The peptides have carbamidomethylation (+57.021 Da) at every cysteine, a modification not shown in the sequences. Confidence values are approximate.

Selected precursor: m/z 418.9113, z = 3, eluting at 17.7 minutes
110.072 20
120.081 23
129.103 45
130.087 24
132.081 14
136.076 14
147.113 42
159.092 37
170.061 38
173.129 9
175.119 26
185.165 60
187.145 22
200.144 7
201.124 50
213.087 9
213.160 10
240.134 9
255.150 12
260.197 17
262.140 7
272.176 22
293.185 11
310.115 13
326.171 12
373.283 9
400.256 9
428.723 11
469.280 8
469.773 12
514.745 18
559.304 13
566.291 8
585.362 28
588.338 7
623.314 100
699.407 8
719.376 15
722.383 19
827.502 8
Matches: {"WIQKNPDLLK": 0.99}
Modified residues: none; Molecular formula: C59H95N15O15; Bond coverage: 6 of 9; Source protein: Protein Flattop (CFAP126, Q5VTH2); Protein's organism: Homo sapiens; Observed mass: 1253.712 Da; Order not shown by the fragments: W1-Q3, P6-D7
Matched peaks: 147.113 y_1, 260.197 y_2, 373.283 y_3, 187.145 y_3^2, 585.362 y_5, 293.185 y_5^2, 699.407 y_6, 827.502 y_7, 129.103 y_1-H2O, 130.087 y_1-NH3, 469.280 y_8-H2O^2, 469.773 y_8-NH3^2, 272.176 a_2, 326.171 int(PDL), 159.092 imm(W)

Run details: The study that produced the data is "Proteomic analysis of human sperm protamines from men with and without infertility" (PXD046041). Biological source: Homo sapiens. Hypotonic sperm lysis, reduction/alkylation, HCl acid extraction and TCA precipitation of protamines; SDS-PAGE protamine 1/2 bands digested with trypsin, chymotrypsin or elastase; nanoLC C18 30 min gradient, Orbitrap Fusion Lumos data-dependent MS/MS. Recorded for this sample: material: sperm; extract: acid-extracted protamines, gel bands of protamine 1 and 2. Cleaved with trypsin. Spectrometer: Orbitrap Fusion Lumos.